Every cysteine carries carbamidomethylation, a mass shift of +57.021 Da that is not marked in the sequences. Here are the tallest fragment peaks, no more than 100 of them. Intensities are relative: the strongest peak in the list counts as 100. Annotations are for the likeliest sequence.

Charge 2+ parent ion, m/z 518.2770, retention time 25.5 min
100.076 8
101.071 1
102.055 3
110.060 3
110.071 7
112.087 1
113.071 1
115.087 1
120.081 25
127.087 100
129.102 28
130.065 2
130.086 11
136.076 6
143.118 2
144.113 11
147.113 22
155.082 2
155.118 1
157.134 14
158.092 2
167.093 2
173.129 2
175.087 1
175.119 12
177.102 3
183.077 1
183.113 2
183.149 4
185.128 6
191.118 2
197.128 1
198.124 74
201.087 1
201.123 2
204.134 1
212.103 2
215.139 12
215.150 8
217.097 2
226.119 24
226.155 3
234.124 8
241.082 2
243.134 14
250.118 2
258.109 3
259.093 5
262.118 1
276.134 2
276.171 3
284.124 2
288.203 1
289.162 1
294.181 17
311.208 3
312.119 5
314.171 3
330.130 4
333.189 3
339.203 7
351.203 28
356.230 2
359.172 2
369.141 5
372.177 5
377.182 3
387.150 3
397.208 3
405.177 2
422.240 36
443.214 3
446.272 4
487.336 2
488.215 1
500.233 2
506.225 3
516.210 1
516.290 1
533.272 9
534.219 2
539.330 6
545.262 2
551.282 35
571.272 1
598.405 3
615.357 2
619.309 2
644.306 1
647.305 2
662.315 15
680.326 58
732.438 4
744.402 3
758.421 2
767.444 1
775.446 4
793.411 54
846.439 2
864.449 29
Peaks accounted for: y(1) 147.113; y(2) 294.181; y(3) 351.203; y(4) 422.240; y(5) 551.282; y(6) 680.326; y(7) 793.411; y(7)^2 397.208; y(8) 864.449; b(3) 356.230; y(1)-18 129.102; y(1)-17 130.086; y(2)-18 276.171; y(5)-18 533.272; y(6)-18 662.315; y(8)-18 846.439; b(2)-17 226.119; b(3)-17 339.203; a(1) 144.113; a(2) 215.150; internal AL-28 157.134; internal EA-18 183.077; internal AL 185.128; internal EA 201.087; internal LE-28 215.139; internal EE-18 241.082; internal LE 243.134; internal EAG 258.109; internal EE 259.093; internal AGF 276.134; internal EEA-18 312.119; internal ALE 314.171; internal EEA 330.130; internal LEE 372.177; internal EEAG 387.150; internal EAGF 405.177; internal ALEE 443.214; imm. E 102.055; imm. F 120.081
Likeliest peptide: [+43.0058]-KALEEAGFK
Match confidence: very strong, 98%
Modifications: carbamylation on the N-terminus | Precursor mass error: -0.2 ppm | Explained intensity: 61% | Source protein: Calpain-2 catalytic subunit (CAPN2, P17655) | Protein positions: 629-637

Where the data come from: The sample was taken from Homo sapiens. Recorded for this sample: clinical group: histologically normal; time: adult; material: CD4+ T cells; extract: SDS-PAGE gel protein fractionation; method: gel fractionation, LTQ Orbitrap Velos; fraction: 31. The peptides result from digestion with trypsin. Precursors were fragmented using HCD.